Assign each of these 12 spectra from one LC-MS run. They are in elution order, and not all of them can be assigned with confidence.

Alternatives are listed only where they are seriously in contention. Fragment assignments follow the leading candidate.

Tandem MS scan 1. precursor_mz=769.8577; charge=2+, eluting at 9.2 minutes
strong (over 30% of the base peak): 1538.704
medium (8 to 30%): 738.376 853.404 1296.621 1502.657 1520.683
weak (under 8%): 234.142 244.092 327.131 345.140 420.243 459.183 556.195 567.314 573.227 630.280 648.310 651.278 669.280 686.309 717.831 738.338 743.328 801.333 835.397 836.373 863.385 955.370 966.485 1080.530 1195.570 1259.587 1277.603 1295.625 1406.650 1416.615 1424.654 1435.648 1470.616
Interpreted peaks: 459.183: b(4), 556.195: b(5)-NH3, 573.227: b(5), 669.280: b(6)-NH3, 686.309: b(6), 743.328: b(7), 835.397: y(8)-H2O, 836.373: y(8)-NH3, 853.404: y(8), 966.485: y(9), 1080.530: y(10), 1406.650: y(13)-H2O, 1424.654: y(13), 1538.704: precursor
Candidates, best first:
#1 NSQENLGNSDLGYK [fairly high, 90%]
Formula: C63H99N19O26
Monoisotopic mass: 1537.7009 Da
Precursor error: -0.0 ppm
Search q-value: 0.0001
Species: Saccharomyces cerevisiae

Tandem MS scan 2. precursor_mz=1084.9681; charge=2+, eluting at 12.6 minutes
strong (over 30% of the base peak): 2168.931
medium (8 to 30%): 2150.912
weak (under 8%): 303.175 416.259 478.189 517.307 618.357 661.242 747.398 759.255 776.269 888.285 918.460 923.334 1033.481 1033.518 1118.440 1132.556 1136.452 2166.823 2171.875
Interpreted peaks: 303.175: y(2), 416.259: y(3), 517.307: y(4), 618.357: y(5), 661.242: b(6), 747.398: y(6), 776.269: b(7), 918.460: y(8), 923.334: b(8), 1033.481: y(9), 1118.440: b(10)-H2O, 1132.556: y(10), 1136.452: b(10), 2168.931: precursor
Candidates, best first:
#1 ESNSNEDFNVDGNETTLQR [high, 99%]
Formula: C86H133N27O39
Monoisotopic mass: 2167.9254 Da
Precursor error: -1.7 ppm
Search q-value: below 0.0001
Species: Saccharomyces cerevisiae

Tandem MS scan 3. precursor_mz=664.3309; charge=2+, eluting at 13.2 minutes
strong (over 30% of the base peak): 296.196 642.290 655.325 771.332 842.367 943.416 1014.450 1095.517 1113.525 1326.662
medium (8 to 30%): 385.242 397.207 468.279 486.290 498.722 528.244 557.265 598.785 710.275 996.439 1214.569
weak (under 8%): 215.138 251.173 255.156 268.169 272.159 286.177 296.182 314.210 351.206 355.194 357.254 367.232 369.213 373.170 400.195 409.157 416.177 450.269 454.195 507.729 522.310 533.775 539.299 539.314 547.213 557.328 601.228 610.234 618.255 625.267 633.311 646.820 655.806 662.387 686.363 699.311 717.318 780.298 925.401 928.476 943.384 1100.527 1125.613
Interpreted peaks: 215.138: b(2), 272.159: internal TVA, 296.196: b(3)-H2O, 314.210: b(3), 367.232: b(4)-H2O, 373.170: internal ATAE, 385.242: b(4), 397.207: y(3), 416.177: internal TAEN, 468.279: b(5)-H2O, 486.290: b(5), 498.722: y(9)-H2O^2, 507.729: y(9)^2, 528.244: y(4), 539.314: b(6)-H2O, 557.265: y(10)^2, 557.328: b(6), 598.785: y(11)-H2O^2, 625.267: y(5)-NH3, 642.290: y(5), 655.325: precursor-H2O^2, 771.332: y(6), 842.367: y(7), 925.401: y(8)-H2O, 943.416: y(8), 996.439: y(9)-H2O, 1014.450: y(9), 1095.517: y(10)-H2O, 1113.525: y(10), 1214.569: y(11)
Candidates, best first:
#1 LTVATAENMYSK [high, 99%]
Formula: C57H94N14O20S
Monoisotopic mass: 1326.6490 Da
Precursor error: -1.3 ppm
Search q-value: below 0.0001
Species: Saccharomyces cerevisiae

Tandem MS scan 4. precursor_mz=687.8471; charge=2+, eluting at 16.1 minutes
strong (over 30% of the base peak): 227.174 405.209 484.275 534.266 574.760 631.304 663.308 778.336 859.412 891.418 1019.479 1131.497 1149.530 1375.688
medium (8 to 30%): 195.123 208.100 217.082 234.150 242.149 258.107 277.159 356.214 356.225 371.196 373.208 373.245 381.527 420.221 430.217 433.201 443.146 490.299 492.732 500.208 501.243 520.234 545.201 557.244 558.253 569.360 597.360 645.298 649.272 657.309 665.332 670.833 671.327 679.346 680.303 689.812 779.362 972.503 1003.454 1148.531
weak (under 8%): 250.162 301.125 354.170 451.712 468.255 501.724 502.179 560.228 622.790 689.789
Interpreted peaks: 227.174: b(2), 242.149: internal QI, 258.107: internal EQ, 356.214: b(3), 420.221: y(3), 484.275: b(4), 501.243: y(8)-H2O^2, 501.724: y(8)-NH3^2, 534.266: y(4), 545.201: internal DENW, 569.360: a(5), 574.760: y(9)^2, 597.360: b(5), 622.790: y(10)-NH3^2, 631.304: y(10)^2, 645.298: y(5)-H2O, 663.308: y(5), 778.336: y(6), 891.418: y(7), 1019.479: y(8), 1131.497: y(9)-NH3, 1148.531: y(9)
Candidates, best first:
#1 ILEQIDENWSK [high, 99%]
Formula: C61H95N15O21
Monoisotopic mass: 1373.6827 Da
Precursor error: -2.2 ppm
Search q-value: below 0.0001
Species: Saccharomyces cerevisiae

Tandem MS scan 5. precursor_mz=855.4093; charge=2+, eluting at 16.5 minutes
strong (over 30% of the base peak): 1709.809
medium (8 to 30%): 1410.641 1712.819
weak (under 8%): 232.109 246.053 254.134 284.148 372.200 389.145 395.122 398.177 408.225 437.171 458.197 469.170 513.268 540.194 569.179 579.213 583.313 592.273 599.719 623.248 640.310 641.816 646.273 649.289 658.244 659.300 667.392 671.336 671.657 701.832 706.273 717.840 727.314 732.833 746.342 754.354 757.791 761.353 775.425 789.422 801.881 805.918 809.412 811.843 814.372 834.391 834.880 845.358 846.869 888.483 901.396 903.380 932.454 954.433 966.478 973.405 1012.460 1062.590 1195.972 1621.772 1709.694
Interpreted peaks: 469.170: b(4)-H2O, 789.422: y(6), 888.483: y(7), 903.380: b(8)-H2O, 1709.809: precursor
Candidates, best first:
#1 ENQDYTAVSQWQLK [low, 60%]

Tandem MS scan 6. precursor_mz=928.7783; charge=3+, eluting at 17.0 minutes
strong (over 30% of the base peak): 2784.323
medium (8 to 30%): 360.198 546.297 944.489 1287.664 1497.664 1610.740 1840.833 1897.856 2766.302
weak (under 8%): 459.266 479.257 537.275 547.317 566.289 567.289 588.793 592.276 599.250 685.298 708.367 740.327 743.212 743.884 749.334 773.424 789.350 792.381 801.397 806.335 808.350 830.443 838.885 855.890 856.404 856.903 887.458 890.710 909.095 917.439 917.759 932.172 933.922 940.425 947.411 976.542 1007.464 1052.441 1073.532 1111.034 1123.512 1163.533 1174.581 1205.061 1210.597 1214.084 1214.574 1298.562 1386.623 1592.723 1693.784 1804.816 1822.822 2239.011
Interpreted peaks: 360.198: y(3), 459.266: y(4), 479.257: b(4), 537.275: y(11)^2, 546.297: y(5), 566.289: b(5), 592.276: b(11)^2, 685.298: b(13)^2, 708.367: y(14)^2, 740.327: b(14)-H2O^2, 743.884: y(15)^2, 749.334: b(14)^2, 773.424: y(7), 792.381: y(16)-H2O^2, 801.397: y(16)^2, 830.443: y(8), 856.404: b(16)^2, 887.458: y(9), 940.425: b(18)-H2O^2, 944.489: y(10), 1052.441: b(10)-H2O, 1073.532: y(11), 1163.533: b(23)^2, 1174.581: y(12), 1287.664: y(13), 1298.562: b(12), 1497.664: b(14), 1592.723: b(15)-H2O, 1610.740: b(15), 1693.784: b(16)-H2O, 1822.822: b(17)-H2O, 1840.833: b(17), 1897.856: b(18), 2239.011: b(22), 2784.323: precursor
Candidates, best first:
#1 EHVLSMSNDGLDAQLTEGGGNLSVGQR [high, 99%]
Formula: C113H186N36O44S
Monoisotopic mass: 2783.3144 Da
Precursor error: -0.5 ppm
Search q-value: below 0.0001
Species: Saccharomyces cerevisiae

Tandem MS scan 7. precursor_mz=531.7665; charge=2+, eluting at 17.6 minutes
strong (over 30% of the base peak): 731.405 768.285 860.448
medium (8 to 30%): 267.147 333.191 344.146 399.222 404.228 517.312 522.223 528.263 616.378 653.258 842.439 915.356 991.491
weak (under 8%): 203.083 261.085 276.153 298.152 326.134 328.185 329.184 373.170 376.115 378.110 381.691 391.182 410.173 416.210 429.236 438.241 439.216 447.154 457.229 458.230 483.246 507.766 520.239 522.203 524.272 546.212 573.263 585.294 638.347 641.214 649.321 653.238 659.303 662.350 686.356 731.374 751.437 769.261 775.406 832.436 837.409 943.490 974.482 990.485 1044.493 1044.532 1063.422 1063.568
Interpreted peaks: 203.083: b(2), 326.134: internal EDV-H2O, 328.185: internal DVI, 333.191: y(2), 344.146: internal EDV, 376.115: internal MED, 399.222: internal DVIA, 404.228: y(3), 447.154: b(4), 457.229: internal EDVI, 517.312: y(4), 616.378: y(5), 659.303: b(6), 731.405: y(6), 842.439: y(7)-H2O, 860.448: y(7), 991.491: y(8)
Candidates, best first:
#1 AMEDVIAWK [high, 99%]
Formula: C48H75N11O14S
Monoisotopic mass: 1061.5216 Da
Precursor error: -2.9 ppm
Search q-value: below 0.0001
Species: Saccharomyces cerevisiae
Likely interfering peptide: FFDMMDEK, charge 2, m/z 531.72; its peaks: 276.153: y(2), 391.182: y(3), 522.223: y(4), 653.258: y(5), 768.285: y(6), 915.356: y(7)

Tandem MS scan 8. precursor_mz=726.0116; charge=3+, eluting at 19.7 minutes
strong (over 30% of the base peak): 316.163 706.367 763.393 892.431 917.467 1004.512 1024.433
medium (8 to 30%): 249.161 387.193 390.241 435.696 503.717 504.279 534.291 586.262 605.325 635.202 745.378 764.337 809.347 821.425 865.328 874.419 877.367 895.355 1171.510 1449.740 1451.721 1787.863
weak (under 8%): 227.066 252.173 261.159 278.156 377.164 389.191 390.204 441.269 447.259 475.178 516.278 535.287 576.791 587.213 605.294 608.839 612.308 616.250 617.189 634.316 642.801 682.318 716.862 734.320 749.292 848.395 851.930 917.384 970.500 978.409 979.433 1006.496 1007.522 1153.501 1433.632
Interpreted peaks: 249.161: a(2), 261.159: internal FL, 390.204: internal FLE, 390.241: b(3), 504.279: y(4), 576.791: y(10)^2, 605.325: y(5), 706.367: y(6), 734.320: b(6)-H2O, 745.378: y(7)-H2O, 763.393: y(7), 809.347: b(7), 874.419: y(8)-H2O, 892.431: y(8), 1024.433: b(9), 1153.501: b(10)-H2O, 1171.510: b(10)
Candidates, best first:
#1 IYLC[Carbamidomethyl]DSGSQFLEGTTDITR [high, 99%]
Formula: C93H146N24O34S
Monoisotopic mass: 2175.0154 Da
Precursor error: -1.1 ppm
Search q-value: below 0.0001
Species: Saccharomyces cerevisiae

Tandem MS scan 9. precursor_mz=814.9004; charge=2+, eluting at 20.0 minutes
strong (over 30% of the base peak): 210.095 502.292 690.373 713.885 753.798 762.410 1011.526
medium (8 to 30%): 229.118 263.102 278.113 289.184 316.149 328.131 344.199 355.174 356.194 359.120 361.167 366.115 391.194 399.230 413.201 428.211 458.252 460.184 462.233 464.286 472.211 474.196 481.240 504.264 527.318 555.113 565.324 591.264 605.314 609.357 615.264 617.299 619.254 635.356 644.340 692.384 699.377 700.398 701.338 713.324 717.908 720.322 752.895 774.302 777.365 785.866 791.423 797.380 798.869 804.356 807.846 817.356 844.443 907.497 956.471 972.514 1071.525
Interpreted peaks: 229.118: b(2), 316.149: a(3), 472.211: b(4), 502.292: y(4), 720.322: b(6), 762.410: y(6)
Candidates, best first:
#1 LDDQFTFPYQNLK [fairly high, 90%]
Formula: C76H109N17O23
Monoisotopic mass: 1627.7882 Da
Precursor error: -1.2 ppm
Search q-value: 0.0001
Species: Saccharomyces cerevisiae

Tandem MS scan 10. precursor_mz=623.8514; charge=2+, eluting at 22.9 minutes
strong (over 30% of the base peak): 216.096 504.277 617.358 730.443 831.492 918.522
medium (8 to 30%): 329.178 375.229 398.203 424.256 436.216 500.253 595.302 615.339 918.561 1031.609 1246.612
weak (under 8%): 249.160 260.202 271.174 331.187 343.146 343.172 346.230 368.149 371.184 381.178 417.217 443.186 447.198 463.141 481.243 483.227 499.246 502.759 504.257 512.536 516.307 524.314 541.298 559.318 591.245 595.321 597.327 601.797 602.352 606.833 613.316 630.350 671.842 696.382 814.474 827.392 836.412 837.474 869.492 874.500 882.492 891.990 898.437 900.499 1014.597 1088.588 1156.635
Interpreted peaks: 216.096: b(2), 271.174: y(2)-NH3, 329.178: b(3), 375.229: y(3), 398.203: b(4)-H2O, 499.246: b(5)-H2O, 504.277: y(4), 516.307: y(9)^2, 602.352: a(6), 613.316: b(6)-NH3, 615.339: precursor-NH3^2, 617.358: y(5), 630.350: b(6), 730.443: y(6), 814.474: y(7)-NH3, 831.492: y(7), 900.499: y(8)-H2O, 918.522: y(8), 1014.597: y(9)-NH3, 1031.609: y(9)
Candidates, best first:
#1 TNISTLLESLR [high, 99%]
Formula: C53H95N15O19
Monoisotopic mass: 1245.6929 Da
Precursor error: -3.7 ppm
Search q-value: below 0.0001
Species: Saccharomyces cerevisiae

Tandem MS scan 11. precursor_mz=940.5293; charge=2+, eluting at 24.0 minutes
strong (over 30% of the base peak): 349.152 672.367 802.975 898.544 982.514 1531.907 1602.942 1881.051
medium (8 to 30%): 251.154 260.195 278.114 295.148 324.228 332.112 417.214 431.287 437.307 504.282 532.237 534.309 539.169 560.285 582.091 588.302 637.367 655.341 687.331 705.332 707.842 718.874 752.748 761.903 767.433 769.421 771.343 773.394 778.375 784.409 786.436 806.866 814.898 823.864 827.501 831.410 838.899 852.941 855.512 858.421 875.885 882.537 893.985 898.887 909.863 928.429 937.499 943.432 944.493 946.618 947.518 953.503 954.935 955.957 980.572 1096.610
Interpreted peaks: 260.195: y(2), 278.114: b(2), 324.228: internal PIL, 349.152: b(3), 437.307: internal PILL, 655.341: b(6)-NH3, 672.367: b(6), 767.433: b(7)-H2O, 784.409: y(7), 898.544: b(8), 982.514: y(9), 1531.907: y(14), 1602.942: y(15)
Candidates, best first:
#1 NYAPILLLPTPTNDPIK [fairly high, 90%]
Formula: C88H142N20O25
Monoisotopic mass: 1879.0455 Da
Precursor error: -0.8 ppm
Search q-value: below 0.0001
Species: Saccharomyces cerevisiae

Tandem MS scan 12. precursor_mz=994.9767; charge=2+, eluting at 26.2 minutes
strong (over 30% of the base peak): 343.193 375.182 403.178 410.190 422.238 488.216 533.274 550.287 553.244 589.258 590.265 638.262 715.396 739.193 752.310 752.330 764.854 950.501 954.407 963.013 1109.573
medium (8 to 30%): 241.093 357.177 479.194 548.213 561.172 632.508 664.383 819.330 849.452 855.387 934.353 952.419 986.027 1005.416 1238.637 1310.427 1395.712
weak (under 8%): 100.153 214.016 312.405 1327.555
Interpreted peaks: 403.178: b(4), 422.238: y(3), 533.274: y(4)-NH3, 550.287: y(4), 589.258: b(5), 752.330: b(6), 849.452: y(6), 950.501: y(7), 952.419: b(8)
Candidates, best first:
#1 STDVWYEASTWIQQFK [fairly high, 90%]
Formula: C93H129N21O28
Monoisotopic mass: 1987.9316 Da
Precursor error: +3.6 ppm
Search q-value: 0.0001
Species: Saccharomyces cerevisiae

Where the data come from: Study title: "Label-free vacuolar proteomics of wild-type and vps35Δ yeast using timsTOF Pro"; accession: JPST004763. Sample: Saccharomyces cerevisiae. Experimental condition: strain: BY4741; material: isolated vacuoles; genotype: vps35 deletion; time: stationary phase. The digesting enzyme was trypsin. What were the spectra measured on? timsTOF Pro.